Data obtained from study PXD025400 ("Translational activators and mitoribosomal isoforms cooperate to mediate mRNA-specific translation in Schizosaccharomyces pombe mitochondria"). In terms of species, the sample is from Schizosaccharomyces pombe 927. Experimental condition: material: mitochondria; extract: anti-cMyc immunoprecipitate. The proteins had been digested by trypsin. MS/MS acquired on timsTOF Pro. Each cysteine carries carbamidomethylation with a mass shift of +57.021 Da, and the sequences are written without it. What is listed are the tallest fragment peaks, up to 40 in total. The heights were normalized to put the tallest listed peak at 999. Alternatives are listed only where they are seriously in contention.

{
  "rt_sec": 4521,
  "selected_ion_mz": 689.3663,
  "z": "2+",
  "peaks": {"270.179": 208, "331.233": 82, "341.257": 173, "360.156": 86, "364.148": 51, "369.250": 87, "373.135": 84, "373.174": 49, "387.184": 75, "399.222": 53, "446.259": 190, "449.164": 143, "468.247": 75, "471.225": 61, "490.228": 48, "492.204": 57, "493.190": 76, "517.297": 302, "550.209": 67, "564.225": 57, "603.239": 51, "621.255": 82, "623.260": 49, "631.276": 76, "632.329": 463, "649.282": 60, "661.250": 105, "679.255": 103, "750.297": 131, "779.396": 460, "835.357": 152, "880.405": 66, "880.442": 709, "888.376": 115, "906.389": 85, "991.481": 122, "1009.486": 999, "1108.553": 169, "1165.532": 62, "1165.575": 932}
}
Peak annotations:
- y3, 331.233
- y4, 446.259
- y5, 517.297
- y6, 632.329
- y7, 779.396
- y8, 880.442
- y9, 1009.486
- y10, 1108.553
- y11, 1165.575
- b3, 270.179
- b4, 369.250
- y9-H2O, 991.481
- a4, 341.257
- int. TFD, 364.148
- int. DADA, 373.135
- int. IGVE, 399.222
- int. FDAD, 449.164
- int. ETFD, 493.190
Top candidate: VIGVETFDADALK - high, 99%
Modified residues: none | Elemental formula: C62H100N14O21 | Calculated monoisotopic mass: 1376.7187 Da | Mass error: -0.5 ppm | Intensity explained: 76% | Cleavages seen: 9 of 12 | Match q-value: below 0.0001 | Neutral mass: 1376.718 Da | Residues whose order the peaks leave open: V1-I2, A11-K13